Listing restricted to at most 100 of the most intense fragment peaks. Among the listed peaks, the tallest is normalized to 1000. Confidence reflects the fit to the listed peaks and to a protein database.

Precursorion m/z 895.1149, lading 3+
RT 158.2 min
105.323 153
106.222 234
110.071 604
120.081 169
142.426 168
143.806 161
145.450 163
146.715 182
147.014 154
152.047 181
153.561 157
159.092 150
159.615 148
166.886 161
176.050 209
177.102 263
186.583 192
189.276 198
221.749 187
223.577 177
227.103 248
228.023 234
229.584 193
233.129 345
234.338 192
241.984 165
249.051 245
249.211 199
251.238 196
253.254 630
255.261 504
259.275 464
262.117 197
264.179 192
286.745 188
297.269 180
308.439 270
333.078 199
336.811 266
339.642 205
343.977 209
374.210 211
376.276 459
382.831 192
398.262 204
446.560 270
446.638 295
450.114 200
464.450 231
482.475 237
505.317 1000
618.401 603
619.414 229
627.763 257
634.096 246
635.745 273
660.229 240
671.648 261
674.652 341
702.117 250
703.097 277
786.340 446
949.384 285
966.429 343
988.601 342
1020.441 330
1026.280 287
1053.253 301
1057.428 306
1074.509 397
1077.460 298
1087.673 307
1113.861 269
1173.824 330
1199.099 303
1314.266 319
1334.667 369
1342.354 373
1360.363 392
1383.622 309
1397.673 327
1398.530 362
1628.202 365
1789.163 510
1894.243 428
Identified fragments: {"376.276": "y1", "505.317": "y2", "618.401": "y3", "786.340": "b7", "1020.441": "b9", "1077.460": "b10", "110.071": "immonium H", "120.081": "immonium F", "159.092": "immonium W"}
Top candidate: SDFELGHYAGVVPYGTEGWLEK[TMT6plex]
Match confidence: 90%
Runners-up: none found
Modified residues: a TMT 6/10/11-plex tag on K22; Calculated monoisotopic mass: 2682.3169 Da; Precursor mass error: +2.2 ppm; Bond coverage: 6 of 21; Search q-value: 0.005; Protein: Myosin heavy chain 6/7 (MGAL_10B042719, A0A8B6H7X6); Species: Mytilus galloprovincialis; Observed mass: 2682.323 Da; Order not shown by the fragments: S1-H7, Y8-A9, V11-W19

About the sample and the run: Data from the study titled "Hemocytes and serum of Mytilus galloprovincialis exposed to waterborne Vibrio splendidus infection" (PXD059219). Origin (species): Mytilus galloprovincialis. Enzymatic digestion was performed using trypsin. Tandem mass spectra were obtained on LTQ Orbitrap Elite.